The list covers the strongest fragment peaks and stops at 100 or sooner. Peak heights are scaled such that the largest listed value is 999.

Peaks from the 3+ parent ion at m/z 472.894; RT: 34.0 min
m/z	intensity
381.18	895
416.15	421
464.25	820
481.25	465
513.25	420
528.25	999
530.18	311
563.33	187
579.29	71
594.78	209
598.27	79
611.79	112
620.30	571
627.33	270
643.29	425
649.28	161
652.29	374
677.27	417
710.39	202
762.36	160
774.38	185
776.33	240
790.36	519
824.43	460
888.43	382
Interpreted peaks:
ion	m/z
y3 +SM[Oxidation]K	381.18
y4 +F	528.25
y5 +V	627.33
y6 +F	774.38
y7 +N	888.43
y8++ +H	513.25
y9++ +Y	594.78
y10++ +D	652.29
b5	643.29
b6 +F	790.36
y4-CH4SO	464.25
y6-CH4SO	710.39
y7-CH4SO	824.43
y8-CH4SO++	481.25
y10-CH4SO++	620.30
a6	762.36
Best candidate: LDYHNFVFSM[Oxidation]K
Confidence: very strong, 99%
Modified residues: oxidation on M10
Molecular formula: C66H93N15O18S
Share of listed intensity explained: 79%
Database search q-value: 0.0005
Precursor neutral mass: 1415.660 Da

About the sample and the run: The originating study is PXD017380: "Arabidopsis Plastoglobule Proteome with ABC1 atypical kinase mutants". The sample analysed here came from Arabidopsis thaliana. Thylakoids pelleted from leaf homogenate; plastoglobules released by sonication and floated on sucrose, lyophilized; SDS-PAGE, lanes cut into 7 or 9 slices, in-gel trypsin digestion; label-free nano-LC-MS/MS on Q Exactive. The sample: strain: Col-0; time: 2.5 weeks growth; medium: soil, 16 hour photoperiod. Digest: trypsin. The mass spectrometer was Q Exactive.